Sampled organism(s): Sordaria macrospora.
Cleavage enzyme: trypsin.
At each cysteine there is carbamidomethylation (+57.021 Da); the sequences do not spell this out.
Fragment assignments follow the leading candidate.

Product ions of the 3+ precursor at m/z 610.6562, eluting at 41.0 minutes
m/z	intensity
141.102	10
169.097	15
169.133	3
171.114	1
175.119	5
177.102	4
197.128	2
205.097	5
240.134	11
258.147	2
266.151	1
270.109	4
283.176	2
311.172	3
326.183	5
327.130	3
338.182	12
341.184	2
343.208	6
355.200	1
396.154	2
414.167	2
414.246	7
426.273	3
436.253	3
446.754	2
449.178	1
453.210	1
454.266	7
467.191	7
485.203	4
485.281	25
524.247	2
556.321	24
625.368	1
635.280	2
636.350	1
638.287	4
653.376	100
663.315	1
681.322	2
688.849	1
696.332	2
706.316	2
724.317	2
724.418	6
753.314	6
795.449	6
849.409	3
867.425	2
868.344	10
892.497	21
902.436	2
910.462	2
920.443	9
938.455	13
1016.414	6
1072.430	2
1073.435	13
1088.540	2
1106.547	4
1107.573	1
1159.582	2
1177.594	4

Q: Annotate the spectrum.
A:
  175.119 y1 +R
  343.208 y3 +PA
  414.246 y4 +A
  485.281 y5 +A
  556.321 y6 +A
  653.376 y7 +P
  724.418 y8 +A
  795.449 y9 +A
  892.497 y10 +P
  446.754 y10++
  1107.573 y13 +GSA
  688.849 y16++ +PGD
  171.114 b2 +LG
  258.147 b3 +S
  355.200 b4 +P
  454.266 b5 +V
  867.425 b10
  938.455 b11 +A
  1106.547 b13 +PA
  1177.594 b14 +A
  326.183 y3-NH3
  636.350 y7-NH3
  240.134 b3-H2O
  436.253 b5-H2O
  849.409 b10-H2O
  920.443 b11-H2O
  1088.540 b13-H2O
  1159.582 b14-H2O
  426.273 a5
  910.462 a11
  141.102 int AP-CO
  169.097 int AP
  169.133 int PV-CO
  197.128 int PV
  270.109 int PGD
  311.172 int APAA
  327.130 int PGDG
  341.184 int GSPV
  485.203 int PGDGSA

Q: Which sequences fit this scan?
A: LGSPVPGDGSAPAAPAAAPAR
Conf.: firm, 99%
Probable second peptide in the scan: FGFDDNADYR, 2+, precursor 610.25. Ions: b2 205.097, y2 338.182, y3 453.210, b4 467.191, y4 524.247, y5 638.287, y6 753.314, y7 868.344, y9 1072.430